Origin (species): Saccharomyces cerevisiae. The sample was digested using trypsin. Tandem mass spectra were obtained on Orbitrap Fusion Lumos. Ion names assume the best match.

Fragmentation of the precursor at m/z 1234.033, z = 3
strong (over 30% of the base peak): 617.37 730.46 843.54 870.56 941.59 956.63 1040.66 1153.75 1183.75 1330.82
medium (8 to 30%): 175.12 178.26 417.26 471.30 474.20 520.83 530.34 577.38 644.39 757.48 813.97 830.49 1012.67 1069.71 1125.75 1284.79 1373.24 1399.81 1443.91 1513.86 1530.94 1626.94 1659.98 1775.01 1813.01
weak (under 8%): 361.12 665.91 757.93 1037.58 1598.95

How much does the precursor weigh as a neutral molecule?
Computed: 3699.077 Da. Method: (m/z − 1.00728) × 3.

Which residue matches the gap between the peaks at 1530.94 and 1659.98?
The gap equals 129.04 and corresponds to glutamate (E), which has a residue mass of 129.04.

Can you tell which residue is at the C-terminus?
Arginine, i.e. R.

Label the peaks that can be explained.
175.12 (y1 +R) | 417.26 (y3 +NK) | 530.34 (y4 +L) | 617.37 (y5 +S) | 730.46 (y6 +L) | 843.54 (y7 +I) | 956.63 (y8 +L) | 1069.71 (y9 +L) | 1183.75 (y10 +N) | 1330.82 (y11 +F) | 665.91 (y11++) | 1443.91 (y12 +L) | 1530.94 (y13 +S) | 1659.98 (y14 +E) | 830.49 (y14++) | 1775.01 (y15 +D) | 1037.58 (y18++ +GEI) | 644.39 (b5) | 870.56 (b7 +LL) | 941.59 (b8 +A) | 471.30 (b8++) | 1040.66 (b9 +V) | 520.83 (b9++) | 1153.75 (b10 +I) | 577.38 (b10++) | 1284.79 (b11 +M) | 1399.81 (b12 +D) | 1513.86 (b13 +N) | 1626.94 (b14 +I) | 813.97 (b14++) | 1813.01 (b16 +GE) | 1012.67 (a9) | 1125.75 (a10) | 1598.95 (a14) | 361.12 (internal-MDN) | 474.20 (internal-IMDN)

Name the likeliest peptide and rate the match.
FRVLQLLAVIMDNIGEIDESLFNLLILSLNKR
Confidence in the match: 99%

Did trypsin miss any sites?
2 found, after R2 and K31.

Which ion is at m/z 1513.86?
At m/z 1513.86: b13, corresponding to the first 13 residues (FRVLQLLAVIMDN), charge 1+.

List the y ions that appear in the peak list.
y1, y3, y4, y5, y6, y7, y8, y9, y10, y11, y12, y13, y14, y15 and y18.